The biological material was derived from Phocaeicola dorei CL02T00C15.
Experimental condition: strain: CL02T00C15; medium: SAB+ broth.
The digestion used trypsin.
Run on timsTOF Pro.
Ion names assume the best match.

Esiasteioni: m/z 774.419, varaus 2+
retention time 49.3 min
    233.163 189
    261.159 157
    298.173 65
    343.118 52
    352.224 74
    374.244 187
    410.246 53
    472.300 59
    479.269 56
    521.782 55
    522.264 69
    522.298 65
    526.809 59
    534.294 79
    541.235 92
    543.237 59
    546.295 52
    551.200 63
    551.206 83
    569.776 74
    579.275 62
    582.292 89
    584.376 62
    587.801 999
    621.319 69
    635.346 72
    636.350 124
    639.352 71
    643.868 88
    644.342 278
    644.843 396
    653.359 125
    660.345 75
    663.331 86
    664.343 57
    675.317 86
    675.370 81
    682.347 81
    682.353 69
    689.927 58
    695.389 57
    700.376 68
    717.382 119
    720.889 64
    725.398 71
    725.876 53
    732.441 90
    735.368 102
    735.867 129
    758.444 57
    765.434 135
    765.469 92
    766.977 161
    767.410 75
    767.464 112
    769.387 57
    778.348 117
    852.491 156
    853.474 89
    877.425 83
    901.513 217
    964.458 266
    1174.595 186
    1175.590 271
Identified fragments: y6 663.331 | y8 +VD 877.425 | y9 +S 964.458 | y11 +PI 1174.595 | y11^2 587.801 | y12^2 +L 644.342 | b2 +FI 261.159 | b3 +L 374.244 | b5 +PI 584.376 | a2 233.163 | internal-PIS 298.173 | y12^2 iso1 644.843
Candidate: FILPISVDETASQK
Reliability: 0.99
Formula: C70H114N16O23 | Explained intensity: 39% | Cleavages seen: 5 of 13 | Observed mass: 1546.823 Da | Order not shown by the fragments: F1-I2, P4-I5, V7-D8, E9-K14